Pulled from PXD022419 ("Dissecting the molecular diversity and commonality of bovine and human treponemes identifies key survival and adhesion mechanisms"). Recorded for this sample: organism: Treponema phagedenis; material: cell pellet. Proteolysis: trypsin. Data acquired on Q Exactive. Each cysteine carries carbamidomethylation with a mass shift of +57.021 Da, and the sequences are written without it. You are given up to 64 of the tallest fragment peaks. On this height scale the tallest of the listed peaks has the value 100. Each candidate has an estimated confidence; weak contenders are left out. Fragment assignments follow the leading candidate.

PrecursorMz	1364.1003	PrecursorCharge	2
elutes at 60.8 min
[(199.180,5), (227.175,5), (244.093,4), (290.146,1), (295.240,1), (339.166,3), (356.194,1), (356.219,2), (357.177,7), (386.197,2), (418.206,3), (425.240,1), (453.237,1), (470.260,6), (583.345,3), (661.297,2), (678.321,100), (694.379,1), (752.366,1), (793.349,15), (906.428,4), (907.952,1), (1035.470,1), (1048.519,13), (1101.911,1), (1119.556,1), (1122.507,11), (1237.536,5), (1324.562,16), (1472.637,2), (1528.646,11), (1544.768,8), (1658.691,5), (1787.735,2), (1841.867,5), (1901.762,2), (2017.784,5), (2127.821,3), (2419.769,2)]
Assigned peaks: 290.146 -> y2 +DR, 418.206 -> y3 +Q, 678.321 -> y5 +PY, 793.349 -> y6 +D, 906.428 -> y7 +I, 1035.470 -> y8 +E, 1122.507 -> y9 +S, 1237.536 -> y10 +D, 1324.562 -> y11 +S, 1528.646 -> y13 +GF, 1901.762 -> y16 +DEE, 227.175 -> b2 +II, 356.219 -> b3 +E, 470.260 -> b4 +N, 583.345 -> b5 +L, 661.297 -> y5-NH3, 2127.821 -> y18-NH3, 453.237 -> b4-NH3, 694.379 -> b6-NH3, 1472.637 -> b13-H2O, 199.180 -> a2, 244.093 -> int(EN), 339.166 -> int(IEN-H2O), 356.194 -> int(NLQ), 357.177 -> int(IEN)
Candidate peptides:
1) IIENLQDDEEGFSDSEIDPYQDR	0.99
Modifications: none | Theoretical neutral mass: 2726.1831 Da | Mass error: +1.1 ppm | Intensity explained: 82% | Bond coverage: 15 of 22 | Order not shown by the fragments: Q6-D7, D8-E10, G11-F12, P19-Y20, D22-R23